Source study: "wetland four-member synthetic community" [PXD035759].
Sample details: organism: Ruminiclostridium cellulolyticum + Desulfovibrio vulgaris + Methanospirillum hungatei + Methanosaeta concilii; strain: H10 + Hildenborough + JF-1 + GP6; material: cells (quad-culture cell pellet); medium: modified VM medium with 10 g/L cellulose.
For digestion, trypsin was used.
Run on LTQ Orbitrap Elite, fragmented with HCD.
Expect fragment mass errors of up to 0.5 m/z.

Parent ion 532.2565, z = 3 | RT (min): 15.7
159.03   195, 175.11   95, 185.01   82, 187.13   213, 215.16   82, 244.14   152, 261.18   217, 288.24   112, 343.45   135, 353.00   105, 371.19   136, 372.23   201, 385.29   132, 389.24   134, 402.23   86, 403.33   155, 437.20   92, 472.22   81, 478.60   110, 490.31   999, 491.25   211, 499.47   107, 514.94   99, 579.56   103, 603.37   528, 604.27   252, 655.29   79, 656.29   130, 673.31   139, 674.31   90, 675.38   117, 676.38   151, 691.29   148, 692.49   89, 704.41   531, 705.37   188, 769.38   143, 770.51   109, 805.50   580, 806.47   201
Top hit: ASNEDSSVTTITQNK
ID confidence: 0.99
Mods: none
Molecular formula: C63H107N19O29
Intensity explained: 65%
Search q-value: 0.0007
Source protein: Uncharacterized protein (Ccel_3122, B8I087)
Residues: 27-41
Organism: Ruminiclostridium cellulolyticum
Observed mass: 1593.748 Da
Labelled peaks: 159.03: b2, 244.14: y2-NH3, 261.18: y2, 371.19: y3-H2O, 372.23: y3-NH3, 389.24: y3, 402.23: b4, 403.33: y7++, 437.20: b9-H2O++, 490.31: y4, 491.25: y4 M+1, 603.37: y5, 673.31: b7-H2O, 691.29: b7, 704.41: y6, 705.37: y6 M+1, 805.50: y7, 806.47: y7 M+1